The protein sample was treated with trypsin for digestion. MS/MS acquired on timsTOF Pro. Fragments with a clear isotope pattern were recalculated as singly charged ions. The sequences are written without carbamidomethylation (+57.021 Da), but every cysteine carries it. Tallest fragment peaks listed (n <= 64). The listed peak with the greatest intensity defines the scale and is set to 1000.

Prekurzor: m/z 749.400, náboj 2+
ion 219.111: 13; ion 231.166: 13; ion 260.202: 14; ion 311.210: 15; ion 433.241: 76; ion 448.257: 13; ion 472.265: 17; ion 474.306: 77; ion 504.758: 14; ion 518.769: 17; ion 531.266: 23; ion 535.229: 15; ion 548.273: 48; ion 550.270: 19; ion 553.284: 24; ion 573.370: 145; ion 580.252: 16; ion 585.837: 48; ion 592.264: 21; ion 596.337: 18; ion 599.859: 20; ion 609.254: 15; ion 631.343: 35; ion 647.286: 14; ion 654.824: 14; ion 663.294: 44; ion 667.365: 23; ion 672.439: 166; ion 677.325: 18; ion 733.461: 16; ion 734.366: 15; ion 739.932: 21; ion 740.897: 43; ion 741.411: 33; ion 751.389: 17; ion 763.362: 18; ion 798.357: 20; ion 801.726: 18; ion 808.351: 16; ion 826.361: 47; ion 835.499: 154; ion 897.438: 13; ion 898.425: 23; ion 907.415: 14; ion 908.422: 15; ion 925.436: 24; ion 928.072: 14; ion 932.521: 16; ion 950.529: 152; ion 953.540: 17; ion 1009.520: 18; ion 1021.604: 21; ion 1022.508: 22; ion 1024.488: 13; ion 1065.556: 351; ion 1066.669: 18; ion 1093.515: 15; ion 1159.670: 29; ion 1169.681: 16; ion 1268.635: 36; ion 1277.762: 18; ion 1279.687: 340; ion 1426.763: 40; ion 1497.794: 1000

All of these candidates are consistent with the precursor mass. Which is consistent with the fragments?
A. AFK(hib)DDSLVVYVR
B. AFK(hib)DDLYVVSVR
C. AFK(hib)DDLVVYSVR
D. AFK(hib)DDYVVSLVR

The answer is AFK(hib)DDYVVSLVR, option D.

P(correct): 90%
Fragment annotation: 219.111 [b2] | 433.241 [b3] | 474.306 [y4] | 548.273 [b4] | 573.370 [y5] | 592.264 [internal FK(hib)DD] | 631.343 [y10-H2O++] | 663.294 [b5] | 672.439 [y6] | 740.897 [precursor-NH3++] | 808.351 [b6-H2O] | 826.361 [b6] | 835.499 [y7] | 897.438 [a7] | 907.415 [b7-H2O] | 908.422 [b7-H2O iso1] | 925.436 [b7] | 932.521 [y8-H2O] | 950.529 [y8] | 1024.488 [b8] | 1065.556 [y9] | 1093.515 [b9-H2O] | 1279.687 [y10] | 1426.763 [y11] | 1497.794 [precursor]